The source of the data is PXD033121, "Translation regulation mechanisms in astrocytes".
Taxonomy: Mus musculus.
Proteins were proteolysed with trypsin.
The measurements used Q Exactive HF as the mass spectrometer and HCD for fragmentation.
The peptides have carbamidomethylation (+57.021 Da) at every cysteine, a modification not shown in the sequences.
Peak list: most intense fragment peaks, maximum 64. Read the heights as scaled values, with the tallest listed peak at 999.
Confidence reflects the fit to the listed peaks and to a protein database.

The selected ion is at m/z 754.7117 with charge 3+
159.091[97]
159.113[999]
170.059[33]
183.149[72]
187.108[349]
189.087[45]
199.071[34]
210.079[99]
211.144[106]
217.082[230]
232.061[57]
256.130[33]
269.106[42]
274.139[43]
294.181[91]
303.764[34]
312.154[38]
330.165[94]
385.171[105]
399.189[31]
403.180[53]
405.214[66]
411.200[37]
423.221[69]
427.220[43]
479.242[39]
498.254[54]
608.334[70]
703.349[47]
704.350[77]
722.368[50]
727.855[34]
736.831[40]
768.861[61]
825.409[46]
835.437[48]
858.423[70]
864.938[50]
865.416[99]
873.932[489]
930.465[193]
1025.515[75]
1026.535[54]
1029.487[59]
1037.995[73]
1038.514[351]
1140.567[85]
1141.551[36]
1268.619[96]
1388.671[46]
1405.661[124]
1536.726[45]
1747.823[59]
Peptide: SVSELPIMHQDW(kyn)LNGKEFK
Confidence: very likely, 85%
Precursor error: -0.8 ppm | Bond coverage: 12 of 18
Peak identities: 159.091 imm(W) | 159.113 a2 | 183.149 internal LP-CO | 187.108 b2 | 189.087 internal SE-CO | 199.071 internal SE-H2O | 211.144 internal LP | 217.082 internal SE | 256.130 b3-H2O | 269.106 internal MH | 274.139 b3 | 294.181 y2 | 312.154 internal SEL-H2O | 330.165 internal SEL | 385.171 b4-H2O | 403.180 b4 | 405.214 y3-H2O | 423.221 y3 | 427.220 internal SELP | 479.242 internal PIMH | 498.254 b5-H2O | 608.334 y5 | 703.349 y11^2 | 768.861 y12^2 | 825.409 y13^2 | 864.938 y14-H2O^2 | 865.416 y14-NH3^2 | 873.932 y14^2 | 930.465 y15^2 | 1038.514 y17^2 | 1140.567 y9 | 1268.619 y10 | 1388.671 y11-NH3 | 1405.661 y11 | 1536.726 y12